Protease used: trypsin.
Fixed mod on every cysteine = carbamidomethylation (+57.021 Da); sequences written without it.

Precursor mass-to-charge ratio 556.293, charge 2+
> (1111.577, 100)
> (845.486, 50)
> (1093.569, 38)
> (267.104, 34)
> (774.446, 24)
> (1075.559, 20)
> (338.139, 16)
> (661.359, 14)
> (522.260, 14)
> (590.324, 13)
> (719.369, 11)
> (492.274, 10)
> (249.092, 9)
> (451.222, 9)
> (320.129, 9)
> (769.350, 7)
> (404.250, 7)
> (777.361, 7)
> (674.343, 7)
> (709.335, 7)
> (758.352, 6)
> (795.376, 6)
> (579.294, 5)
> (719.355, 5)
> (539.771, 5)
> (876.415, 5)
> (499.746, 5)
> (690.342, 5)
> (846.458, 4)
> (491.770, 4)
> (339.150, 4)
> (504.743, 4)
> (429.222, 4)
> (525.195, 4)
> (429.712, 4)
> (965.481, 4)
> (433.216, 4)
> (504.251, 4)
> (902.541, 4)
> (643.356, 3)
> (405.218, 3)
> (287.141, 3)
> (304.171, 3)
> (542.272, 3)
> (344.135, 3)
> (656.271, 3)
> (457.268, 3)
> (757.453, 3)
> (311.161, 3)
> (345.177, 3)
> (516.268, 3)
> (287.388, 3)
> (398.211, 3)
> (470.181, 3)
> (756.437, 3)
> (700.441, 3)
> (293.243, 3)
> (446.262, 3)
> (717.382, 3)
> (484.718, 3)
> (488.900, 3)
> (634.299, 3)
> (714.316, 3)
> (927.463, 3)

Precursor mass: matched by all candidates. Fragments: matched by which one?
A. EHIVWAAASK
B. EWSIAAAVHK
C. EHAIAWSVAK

Choose C, EHAIAWSVAK.

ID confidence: 99%
Assignments:
249.092  b2-H2O
267.104  b2
320.129  b3-H2O
338.139  b3
404.250  y4
433.216  b4-H2O
451.222  b4
491.770  y9^2+
504.251  b5-H2O
522.260  b5
590.324  y5
643.356  y6-H2O
661.359  y6
690.342  b6-H2O
756.437  y7-H2O
774.446  y7
777.361  b7-H2O
795.376  b7
845.486  y8
876.415  b8-H2O
965.481  b9
1111.577  precursor